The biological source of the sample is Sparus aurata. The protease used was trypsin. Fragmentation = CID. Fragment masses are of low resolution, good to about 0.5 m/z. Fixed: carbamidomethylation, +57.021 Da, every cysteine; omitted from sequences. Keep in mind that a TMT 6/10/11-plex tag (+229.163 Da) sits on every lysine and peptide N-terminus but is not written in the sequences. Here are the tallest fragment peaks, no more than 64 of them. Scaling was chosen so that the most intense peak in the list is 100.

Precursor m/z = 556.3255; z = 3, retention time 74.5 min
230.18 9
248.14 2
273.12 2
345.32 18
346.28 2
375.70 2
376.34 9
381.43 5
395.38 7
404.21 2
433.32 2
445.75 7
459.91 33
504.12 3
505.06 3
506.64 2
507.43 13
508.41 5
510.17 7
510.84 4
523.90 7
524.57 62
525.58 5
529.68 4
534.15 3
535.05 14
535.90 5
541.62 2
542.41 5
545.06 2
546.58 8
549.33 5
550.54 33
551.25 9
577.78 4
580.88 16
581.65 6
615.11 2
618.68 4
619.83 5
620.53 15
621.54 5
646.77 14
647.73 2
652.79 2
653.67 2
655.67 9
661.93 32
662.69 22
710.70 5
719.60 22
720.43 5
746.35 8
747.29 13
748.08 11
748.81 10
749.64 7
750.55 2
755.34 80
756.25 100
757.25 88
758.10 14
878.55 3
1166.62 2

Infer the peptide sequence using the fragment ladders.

The 3+ precursor ion, m/z 556.3255, has neutral mass 1665.955 Da.

Stepping through the y ions from the C-terminus, beginning from water plus a proton (19.018):
y1 376.34: +357.32 = K(+229.16)
y2 507.43: +131.09 = M
y3 620.53: +113.10 = L/I
y5 878.55: +258.02 = perhaps E + E
The whole peptide (MH+) lies 788.41 above the last y ion, matching a gap of unknown composition

The steps fix <788.41><258.02>LMK, where a mass stands for residues that they leave open. L is written for L/I.

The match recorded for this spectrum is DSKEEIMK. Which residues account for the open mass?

(+229.16)-DSK(+229.16) weighs 788.480, for the gap of 788.41.
EE weighs 258.085, for the gap of 258.02.
Peptide mass: 1665.958 Da (calculated).

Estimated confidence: firm
Fragment assignments: {"y1": 376.34, "y2": 507.43, "y3": 620.53, "y5": 878.55, "y6++": 618.68, "y7++": 661.93, "b1": 345.32, "b3++": 395.38, "b4++": 459.91, "b5++": 524.57, "b6++": 580.88, "b7++": 646.77, "prec-H2O+++": 550.54, "y2 iso1": 508.41, "y3 iso1": 621.54}